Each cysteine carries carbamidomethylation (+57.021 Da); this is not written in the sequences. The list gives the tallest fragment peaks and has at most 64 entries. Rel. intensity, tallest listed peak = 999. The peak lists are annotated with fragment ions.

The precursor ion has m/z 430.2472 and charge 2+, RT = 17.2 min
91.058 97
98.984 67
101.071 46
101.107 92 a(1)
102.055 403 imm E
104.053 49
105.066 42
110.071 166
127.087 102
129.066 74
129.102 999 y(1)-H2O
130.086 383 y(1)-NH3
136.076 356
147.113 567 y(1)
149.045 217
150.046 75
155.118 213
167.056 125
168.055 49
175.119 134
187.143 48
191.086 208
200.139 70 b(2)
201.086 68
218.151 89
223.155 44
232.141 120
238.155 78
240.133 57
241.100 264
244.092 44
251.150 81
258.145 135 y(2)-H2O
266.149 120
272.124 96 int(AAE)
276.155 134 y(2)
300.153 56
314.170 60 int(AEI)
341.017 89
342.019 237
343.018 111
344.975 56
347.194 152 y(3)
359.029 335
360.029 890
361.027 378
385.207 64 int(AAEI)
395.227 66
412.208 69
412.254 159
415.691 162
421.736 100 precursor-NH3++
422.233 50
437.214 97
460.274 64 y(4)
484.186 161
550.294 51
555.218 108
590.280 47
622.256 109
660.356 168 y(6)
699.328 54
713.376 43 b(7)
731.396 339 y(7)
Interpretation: KAAEIAEK
Conf.: very strong
PTMs: none
Matched intensity: 38%
Cleavages seen: 6 of 7
Source protein: Mitochondrial aldehyde dehydrogenase (692889, Q2F5Y9)
Location: 309-316

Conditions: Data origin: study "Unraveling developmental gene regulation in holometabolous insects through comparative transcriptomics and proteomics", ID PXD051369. The sample material stems from Bombyx mori. Sample conditions: material: whole animal; time: egg, freshly laid (white); stage: egg. The proteins were cleaved with trypsin. Instrument: Orbitrap Exploris 480 (fragmentation by HCD).